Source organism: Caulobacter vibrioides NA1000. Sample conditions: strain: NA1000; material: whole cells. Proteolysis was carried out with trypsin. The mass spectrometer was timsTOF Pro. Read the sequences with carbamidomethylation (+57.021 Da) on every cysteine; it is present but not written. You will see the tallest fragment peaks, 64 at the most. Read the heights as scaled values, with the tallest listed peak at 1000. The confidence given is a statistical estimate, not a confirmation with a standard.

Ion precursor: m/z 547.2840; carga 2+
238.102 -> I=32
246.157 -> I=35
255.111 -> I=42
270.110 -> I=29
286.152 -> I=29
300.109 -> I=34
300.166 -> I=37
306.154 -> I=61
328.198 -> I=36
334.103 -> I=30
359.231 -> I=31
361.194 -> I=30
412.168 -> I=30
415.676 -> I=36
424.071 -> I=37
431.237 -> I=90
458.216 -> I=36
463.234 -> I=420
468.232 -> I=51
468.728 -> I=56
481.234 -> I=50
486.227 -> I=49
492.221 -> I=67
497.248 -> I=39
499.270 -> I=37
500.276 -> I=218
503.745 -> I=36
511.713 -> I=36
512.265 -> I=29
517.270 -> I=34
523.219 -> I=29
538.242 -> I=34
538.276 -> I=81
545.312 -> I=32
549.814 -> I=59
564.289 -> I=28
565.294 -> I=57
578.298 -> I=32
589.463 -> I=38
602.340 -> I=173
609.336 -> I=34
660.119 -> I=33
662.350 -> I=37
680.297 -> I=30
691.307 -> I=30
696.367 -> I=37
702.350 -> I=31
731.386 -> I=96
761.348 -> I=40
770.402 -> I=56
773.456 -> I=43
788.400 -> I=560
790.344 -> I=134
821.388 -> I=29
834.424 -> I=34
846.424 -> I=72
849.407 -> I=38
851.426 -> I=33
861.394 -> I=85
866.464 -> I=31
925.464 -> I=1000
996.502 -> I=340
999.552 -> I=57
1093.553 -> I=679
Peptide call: PAHGEGWLAR (secure, 99%)
Mods: none
Calculated monoisotopic mass: 1092.5465 Da
Precursor error: +6.4 ppm
Share of listed intensity explained: 61%
Cleavages seen: 7 of 9
Organism: Caulobacter vibrioides
Neutral mass: 1092.553 Da
Order taken from the database: W7-L8, A9-R10
Annotation: 246.157: y2+, 306.154: b3+, 463.234: y8++, 492.221: b5+, 538.276: p-H2O++, 545.312: y4+, 602.340: y5+, 731.386: y6+, 770.402: y7-H2O+, 788.400: y7+, 925.464: y8+, 996.502: y9+, 1093.553: p+